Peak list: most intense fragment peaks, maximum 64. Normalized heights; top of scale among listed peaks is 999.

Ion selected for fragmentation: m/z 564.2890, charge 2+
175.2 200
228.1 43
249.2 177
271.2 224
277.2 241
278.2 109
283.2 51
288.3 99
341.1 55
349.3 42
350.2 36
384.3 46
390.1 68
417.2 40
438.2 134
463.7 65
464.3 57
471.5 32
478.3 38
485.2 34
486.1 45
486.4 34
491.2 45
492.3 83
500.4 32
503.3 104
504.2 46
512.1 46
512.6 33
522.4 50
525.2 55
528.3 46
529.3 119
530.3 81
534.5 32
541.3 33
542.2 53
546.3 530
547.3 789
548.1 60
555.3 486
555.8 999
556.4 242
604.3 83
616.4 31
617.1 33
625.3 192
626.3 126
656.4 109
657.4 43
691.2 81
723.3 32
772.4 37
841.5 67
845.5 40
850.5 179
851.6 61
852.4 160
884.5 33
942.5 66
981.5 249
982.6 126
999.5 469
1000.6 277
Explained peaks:
278.2 y2
349.3 y3
485.2 b5-H2O
500.4 y9 2+
503.3 b5
504.2 b5 13C
512.1 y4
555.3 parent-H2O 2+
616.4 b6
625.3 y5
723.3 y6-NH3
841.5 y7
850.5 b8
851.6 b8 13C
942.5 y8
981.5 b9
982.6 b9 13C
999.5 y9
1000.6 y9 13C
Sequences that fit:
  KGTTDIYAMK | near certain, 99%
Mods: none; Formula: C49H82N12O16S; Calculated monoisotopic mass: 1126.5692 Da; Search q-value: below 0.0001; Observed mass: 1126.563 Da; Stretches of unproven order: T4-D5

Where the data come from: The analysed material came from Prymnesium parvum. Sample details: strain: 12B1; material: lyophilized cell pellet; extract: tryptic peptides (urea/SDS lysate). Digestion was done with trypsin. Fragmentation by CID; spectra measured on Orbitrap Fusion. Fragment tolerance: 0.5 m/z.